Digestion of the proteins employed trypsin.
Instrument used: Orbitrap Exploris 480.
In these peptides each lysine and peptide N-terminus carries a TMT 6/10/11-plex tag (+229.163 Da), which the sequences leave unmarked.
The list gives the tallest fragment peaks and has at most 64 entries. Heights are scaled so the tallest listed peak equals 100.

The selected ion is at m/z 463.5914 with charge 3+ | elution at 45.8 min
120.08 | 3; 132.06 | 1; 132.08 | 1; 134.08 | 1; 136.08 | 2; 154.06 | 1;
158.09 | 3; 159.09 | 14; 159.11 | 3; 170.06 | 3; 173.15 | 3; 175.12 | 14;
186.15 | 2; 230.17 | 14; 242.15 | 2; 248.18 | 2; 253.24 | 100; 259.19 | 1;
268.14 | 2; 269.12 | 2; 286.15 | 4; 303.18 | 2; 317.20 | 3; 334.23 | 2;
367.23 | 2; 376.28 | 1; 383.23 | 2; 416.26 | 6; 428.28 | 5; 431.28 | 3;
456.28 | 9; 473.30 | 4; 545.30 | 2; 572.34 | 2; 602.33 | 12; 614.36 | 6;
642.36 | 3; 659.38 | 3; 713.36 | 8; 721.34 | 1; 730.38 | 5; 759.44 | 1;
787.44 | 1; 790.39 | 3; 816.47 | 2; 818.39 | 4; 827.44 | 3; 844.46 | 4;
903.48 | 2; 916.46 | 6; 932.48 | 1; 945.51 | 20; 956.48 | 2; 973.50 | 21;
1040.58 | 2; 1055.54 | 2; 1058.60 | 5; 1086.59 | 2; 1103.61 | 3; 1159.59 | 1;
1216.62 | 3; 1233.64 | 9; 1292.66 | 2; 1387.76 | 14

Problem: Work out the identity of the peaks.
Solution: 175.12 is y1 +R, 303.18 is y2 +Q, 416.26 is y3 +L, 545.30 is y4 +E, 602.33 is y5 +G, 730.38 is y6 +Q, 916.46 is y7 +W, 317.20 is b1 +S, 473.30 is b2 +R, 659.38 is b3 +W, 787.44 is b4 +Q, 844.46 is b5 +G, 973.50 is b6 +E, 1086.59 is b7 +L, 158.09 is y1-NH3, 286.15 is y2-NH3, 713.36 is y6-NH3, 1055.54 is y8-NH3, 456.28 is b2-NH3, 642.36 is b3-NH3, 827.44 is b5-NH3, 956.48 is b6-NH3, 759.44 is a4, 816.47 is a5, 945.51 is a6, 1058.60 is a7, 159.09 is imm W, 230.17 is cleaved tag

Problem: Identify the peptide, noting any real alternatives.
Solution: SRWQGELQR (high, 99%)

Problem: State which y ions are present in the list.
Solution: y1, y2, y3, y4, y5, y6 and y7.

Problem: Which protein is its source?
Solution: General transcription factor 3C polypeptide 1 (GTF3C1, Q12789), residues 187 to 195.

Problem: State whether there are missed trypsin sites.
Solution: Yes, 1; the enzyme did not cut after R2.

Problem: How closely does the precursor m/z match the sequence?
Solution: Calculated m/z 463.5914 implies an error of 0.0 ppm.